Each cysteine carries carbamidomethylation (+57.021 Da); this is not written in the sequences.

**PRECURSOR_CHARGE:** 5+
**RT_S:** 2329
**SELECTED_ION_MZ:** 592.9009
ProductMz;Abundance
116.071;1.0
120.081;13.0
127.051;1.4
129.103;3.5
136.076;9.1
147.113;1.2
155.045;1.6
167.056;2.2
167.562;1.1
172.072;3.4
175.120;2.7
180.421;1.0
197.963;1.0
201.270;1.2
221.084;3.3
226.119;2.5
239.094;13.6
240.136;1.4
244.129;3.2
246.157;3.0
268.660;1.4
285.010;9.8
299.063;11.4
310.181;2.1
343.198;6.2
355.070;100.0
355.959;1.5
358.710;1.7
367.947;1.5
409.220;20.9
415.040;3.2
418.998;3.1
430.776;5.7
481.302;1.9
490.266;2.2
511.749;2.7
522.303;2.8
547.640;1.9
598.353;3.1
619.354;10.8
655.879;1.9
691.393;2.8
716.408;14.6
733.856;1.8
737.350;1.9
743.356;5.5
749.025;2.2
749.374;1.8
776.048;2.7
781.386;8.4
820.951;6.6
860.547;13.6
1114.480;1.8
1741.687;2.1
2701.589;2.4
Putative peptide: DKVFQGNFDNDTHRKNVIDPPIYAR isolated at M+1 (tentative); else DKVFQGNFDNDTHRKN[Deamidated]VIDPPIYAR (speculative); else DKVFQGNFDN[Deamidated]DTHRKNVIDPPIYAR (speculative); else DKVFQGN[Deamidated]FDNDTHRKNVIDPPIYAR (speculative)
Peak annotations (best match):
m/z 409.220: y3
m/z 716.408: y6
m/z 120.081: immonium F
m/z 619.354: y5
m/z 136.076: immonium Y
m/z 781.386: y20 3+
m/z 343.198: b3
m/z 244.129: b2
m/z 246.157: y2
m/z 522.303: y4
m/z 175.120: y1
m/z 226.119: b2-H2O
m/z 490.266: b4
m/z 310.181: y5 2+
m/z 358.710: y6 2+

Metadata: Source species: Homo sapiens. For digestion, trypsin was used. The technique used to fragment the peptides was HCD.